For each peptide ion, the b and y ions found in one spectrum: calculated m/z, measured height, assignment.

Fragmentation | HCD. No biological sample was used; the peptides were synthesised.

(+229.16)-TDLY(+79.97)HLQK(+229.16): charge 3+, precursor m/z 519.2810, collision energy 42
331.218 9 b1
376.276 66 y1
377.742 13 y4^2
446.245 100 b2
470.212 39 b5^2
499.257 3 y5^2
504.334 99 y2
526.754 4 b6^2
555.799 3 y6^2
559.329 91 b3
590.784 3 b7^2
613.313 2 y7^2
617.418 61 y3
754.477 9 y4
802.359 72 b4
939.417 8 b5
997.507 1 y5
1052.502 1 b6

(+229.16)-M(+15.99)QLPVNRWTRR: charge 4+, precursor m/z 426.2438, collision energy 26
175.119 10 y1
309.677 1 y4^2
362.209 17 y8^3
377.206 8 b1
399.904 1 y9^3
444.749 3 y6^2
494.283 7 y7^2
505.264 42 b2
542.810 100 y8^2
599.352 2 y9^2
618.348 3 y4

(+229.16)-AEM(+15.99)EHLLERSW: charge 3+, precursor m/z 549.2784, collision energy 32
205.097 4 y1
292.129 3 y2
301.207 3 b1
422.197 39 b5^2
430.250 17 b2
448.230 8 y3
470.754 14 y7^2
478.739 10 b6^2
535.281 4 b7^2
577.285 36 b3
599.802 2 b8^2
608.793 1 y9^2
690.357 100 y5
706.328 29 b4
803.441 73 y6
843.387 4 b5
940.500 7 y7
1069.555 2 b7

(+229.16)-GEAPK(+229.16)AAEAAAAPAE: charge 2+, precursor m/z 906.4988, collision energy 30
219.098 5 y2
316.150 58 y3
387.187 13 y4
416.234 5 b2
487.271 5 b3
542.332 3 b7^2
606.853 12 b8^2
642.372 14 b9^2
677.890 30 b10^2
713.409 64 b11^2
748.927 100 b12^2
797.454 2 b13^2
832.972 6 b14^2

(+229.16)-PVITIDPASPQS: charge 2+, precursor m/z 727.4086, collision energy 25
234.108 3 y2
331.161 100 y3
418.193 13 y4
426.291 2 b2
539.375 2 b3
586.283 9 y6
640.423 3 b4
701.310 3 y7
753.507 10 b5
868.534 32 b6
1036.624 14 b8
1123.656 67 b9

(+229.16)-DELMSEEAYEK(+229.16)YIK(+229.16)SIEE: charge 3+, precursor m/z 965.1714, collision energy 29
345.197 54 b1
474.240 51 b2
587.324 41 b3
718.364 41 b4
734.445 100 y8^2
798.966 36 y9^2
805.396 18 b5
834.477 62 y5
880.498 26 y10^2
892.445 74 b11^2
934.439 28 b6
973.977 67 b12^2
980.538 49 y12^2
1030.519 49 b13^2
1045.059 15 y13^2
1063.482 38 b7
1088.575 33 y14^2
1110.624 26 y7
1134.519 23 b8
1154.095 28 y15^2
1210.637 36 y16^2
1275.158 21 y17^2
1426.625 15 b10

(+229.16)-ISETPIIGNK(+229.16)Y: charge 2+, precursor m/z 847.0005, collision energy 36
343.254 63 b1
430.286 32 b2
517.316 2 y7^2
539.339 29 y2
559.329 95 b3
653.382 22 y3
660.377 83 b4
710.403 100 y4
756.464 17 b10^2
757.429 7 b5
823.488 56 y5
870.513 49 b6
936.572 7 y6
983.597 25 b7
1033.624 82 y7
1040.619 8 b8
1134.672 20 y8
1154.662 9 b9
1263.715 6 y9
1350.747 29 y10

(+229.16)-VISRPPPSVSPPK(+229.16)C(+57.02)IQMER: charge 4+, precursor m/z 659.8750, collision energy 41
175.119 100 y1
304.162 5 y2
329.239 59 b1
343.232 26 b4^2
391.758 5 b5^2
435.202 6 y3
440.284 2 b6^2
442.323 41 b2
529.355 23 b3
532.327 19 b8^2
563.261 7 y4
581.861 13 b9^2
586.646 4 y13^3
597.320 3 y7^2
601.042 8 b13^3
618.997 9 y14^3
625.377 38 b10^2
645.847 16 y8^2
651.348 6 y15^3
654.385 21 b14^3
676.345 8 y5
685.456 15 b4
692.080 9 b15^3
694.373 61 y9^2
732.392 4 y17^3
734.766 17 b16^3
737.889 22 y10^2
770.087 5 y18^3
787.423 10 y11^2
821.460 17 b18^3
830.939 14 y12^2
836.375 10 y6
879.466 41 y13^2
927.992 25 y14^2
976.518 15 y15^2
1154.627 9 y18^2
1193.633 3 y7
1249.747 5 b10
1290.686 10 y8
1387.739 15 y9
1474.771 6 y10
1757.924 4 y13

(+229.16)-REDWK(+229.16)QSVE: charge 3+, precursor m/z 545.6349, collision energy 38
148.060 19 y1
193.639 4 b1^2
247.129 8 y2
315.674 100 b3^2
386.271 8 b1
503.282 8 y6^2
587.343 8 b5^2
630.341 10 b3
651.372 11 b6^2
694.888 17 b7^2
1005.557 11 y6

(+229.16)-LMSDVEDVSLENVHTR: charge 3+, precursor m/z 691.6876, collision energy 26
175.119 15 y1
207.116 2 y3^2
276.167 20 y2
313.672 6 y5^2
343.254 9 b1
378.193 7 y6^2
413.226 34 y3
434.735 13 y7^2
474.295 7 b2
478.251 26 y8^2
512.294 11 y4
527.786 13 y9^2
561.327 6 b3
585.299 11 y10^2
626.337 36 y5
649.820 5 y11^2
676.354 64 b4
755.379 74 y6
775.422 60 b5
868.464 39 y7
899.448 11 b14^2
904.465 24 b6
949.972 9 b15^2
955.496 100 y8
1019.492 88 b7
1054.564 10 y9
1118.560 21 b8
1169.591 16 y10
1205.592 13 b9
1298.634 6 y11
1318.676 3 b10